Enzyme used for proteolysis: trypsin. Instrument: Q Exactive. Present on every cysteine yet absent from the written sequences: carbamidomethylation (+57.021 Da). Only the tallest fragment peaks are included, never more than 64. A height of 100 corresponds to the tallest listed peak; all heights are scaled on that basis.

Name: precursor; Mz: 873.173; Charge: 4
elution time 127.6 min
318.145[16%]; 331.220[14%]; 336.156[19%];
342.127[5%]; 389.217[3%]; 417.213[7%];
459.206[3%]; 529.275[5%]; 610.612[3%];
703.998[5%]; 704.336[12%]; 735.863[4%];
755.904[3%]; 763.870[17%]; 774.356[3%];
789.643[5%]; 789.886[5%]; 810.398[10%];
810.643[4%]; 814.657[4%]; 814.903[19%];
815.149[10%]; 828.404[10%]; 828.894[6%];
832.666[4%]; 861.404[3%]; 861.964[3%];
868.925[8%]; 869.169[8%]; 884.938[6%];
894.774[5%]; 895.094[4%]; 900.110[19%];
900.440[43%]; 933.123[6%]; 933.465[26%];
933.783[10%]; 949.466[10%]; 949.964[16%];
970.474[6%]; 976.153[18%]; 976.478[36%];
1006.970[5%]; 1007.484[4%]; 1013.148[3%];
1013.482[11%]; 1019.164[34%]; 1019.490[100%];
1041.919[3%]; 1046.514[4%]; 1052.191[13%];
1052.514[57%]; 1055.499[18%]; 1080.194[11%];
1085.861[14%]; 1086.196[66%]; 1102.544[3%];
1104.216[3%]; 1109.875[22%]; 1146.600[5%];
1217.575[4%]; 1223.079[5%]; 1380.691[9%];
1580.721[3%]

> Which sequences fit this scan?
YATVEEVPRPTHPDEIEGPWEAYITYDRR
P(correct): 0.99
Other contenders: none close

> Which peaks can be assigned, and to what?
1019.490 (y(25)+++ isotope), 900.440 (y(22)+++ isotope), 1019.164 (y(25)+++), 900.110 (y(22)+++), 336.156 (b(3)), 976.153 (y(24)+++), 1055.499 (y(17)++), 763.870 (y(12)++), 949.964 (y(15)++ isotope), 318.145 (b(3)-H2O), 331.220 (y(2)), 1085.861 (y(27)+++), 1052.191 (y(26)+++), 704.336 (y(17)+++ isotope), 828.404 (y(13)++), 949.466 (y(15)++), 1380.691 (b(12)), 869.169 (prec-NH3++++ isotope), 868.925 (prec-NH3++++), 417.213 (b(4)-H2O), 884.938 (y(14)++), 933.123 (y(23)+++), 1006.970 (y(16)++), 703.998 (y(17)+++), 529.275 (y(8)++), 1223.079 (y(20)++), 342.127 (int. PDE), 861.404 (b(15)++), 459.206 (int. TVEE), 774.356 (b(7)-H2O)

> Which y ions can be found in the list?
y2, y8, y12, y13, y14, y15, y16, y17, y20, y22, y23, y24, y25, y26 and y27.